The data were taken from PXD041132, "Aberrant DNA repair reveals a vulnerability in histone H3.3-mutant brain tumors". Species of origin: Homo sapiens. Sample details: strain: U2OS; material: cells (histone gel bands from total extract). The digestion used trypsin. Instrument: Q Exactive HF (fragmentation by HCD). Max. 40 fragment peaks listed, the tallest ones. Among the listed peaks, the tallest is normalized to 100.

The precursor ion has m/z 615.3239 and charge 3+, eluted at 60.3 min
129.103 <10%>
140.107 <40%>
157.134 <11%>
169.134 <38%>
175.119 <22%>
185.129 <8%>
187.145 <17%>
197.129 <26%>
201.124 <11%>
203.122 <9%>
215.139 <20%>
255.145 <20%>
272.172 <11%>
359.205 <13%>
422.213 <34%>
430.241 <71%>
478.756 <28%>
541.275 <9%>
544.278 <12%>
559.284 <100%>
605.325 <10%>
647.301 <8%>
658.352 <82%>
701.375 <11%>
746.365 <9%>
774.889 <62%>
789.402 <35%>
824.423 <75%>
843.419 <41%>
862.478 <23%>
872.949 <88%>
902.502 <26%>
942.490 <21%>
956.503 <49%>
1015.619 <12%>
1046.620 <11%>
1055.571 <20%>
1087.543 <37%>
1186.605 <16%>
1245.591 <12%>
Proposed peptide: VPVFRPMDLMVEASPR
Estimated confidence: firm, 99%
Modifications: none
Calculated monoisotopic mass: 1842.9484 Da
Backbone bonds with an ion: 12 of 15
Protein match: Serine/threonine-protein phosphatase 2A 55 kDa regulatory subunit B alpha isoform (PPP2R2A, P63151)
Protein positions: 154-169
Neutral mass: 1842.950 Da
Order taken from the database: F4-R5, P6-D8
Marked peaks:
y1	175.119
y2	272.172
y3	359.205
y4	430.241
y5	559.284
y6	658.352
y7	789.402
y11	1245.591
y13^2	774.889
y14^2	824.423
y15^2	872.949
b2	197.129
b8	942.490
b9	1055.571
b10	1186.605
y2-NH3	255.145
y5-H2O	541.275
a2	169.134